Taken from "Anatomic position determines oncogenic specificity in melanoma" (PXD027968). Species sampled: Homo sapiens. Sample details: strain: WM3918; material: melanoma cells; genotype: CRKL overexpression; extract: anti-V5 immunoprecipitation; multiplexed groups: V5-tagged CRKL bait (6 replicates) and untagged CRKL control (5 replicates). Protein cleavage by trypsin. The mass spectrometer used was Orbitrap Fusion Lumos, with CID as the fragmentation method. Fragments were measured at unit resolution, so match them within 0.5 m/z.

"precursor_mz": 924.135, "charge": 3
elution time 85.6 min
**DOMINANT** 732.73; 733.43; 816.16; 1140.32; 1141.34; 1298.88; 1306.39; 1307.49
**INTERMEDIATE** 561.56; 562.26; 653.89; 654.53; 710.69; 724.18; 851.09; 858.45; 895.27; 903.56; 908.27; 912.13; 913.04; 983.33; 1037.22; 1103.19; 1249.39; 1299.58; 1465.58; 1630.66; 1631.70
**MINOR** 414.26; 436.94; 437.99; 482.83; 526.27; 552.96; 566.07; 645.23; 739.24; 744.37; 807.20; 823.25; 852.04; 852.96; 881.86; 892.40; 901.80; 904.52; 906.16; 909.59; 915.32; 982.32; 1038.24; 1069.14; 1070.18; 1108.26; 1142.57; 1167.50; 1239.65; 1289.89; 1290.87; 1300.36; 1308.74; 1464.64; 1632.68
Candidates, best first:
#1 [+229.1629]-PSPPMGSVSAPNLPTAEDNLEYVR (99%)
Modifications: a TMT 6/10/11-plex tag on the N-terminus; Calculated monoisotopic mass: 2769.3846 Da; Matched intensity: 65%; Bonds covered: 13 of 23; Source protein: Crk-like protein (CRKL, P46109); Protein positions: 106-129; Protein's organism: Homo sapiens; Termini: one end was not made by the enzyme
Fragment matches: 436.94 (y3), 566.07 (y4), 653.89 (y11 2+), 710.69 (y12 2+), 724.18 (b13-H2O 2+ or b13-NH3 2+), 732.73 (b13 2+), 739.24 (b5), 816.16 (y14 2+), 851.09 (y15 2+), 858.45 (b16-H2O 2+), 895.27 (y16 2+), 908.27 (y7), 982.32 (b8), 1037.22 (y8), 1038.24 (y8 isotope), 1103.19 (b20 2+), 1108.26 (y9), 1140.32 (b10), 1141.34 (b10 isotope), 1167.50 (b21 2+), 1249.39 (b22 2+), 1298.88 (b23 2+), 1306.39 (y11), 1307.49 (y11 isotope), 1464.64 (b13), 1630.66 (y14), 1631.70 (y14 isotope)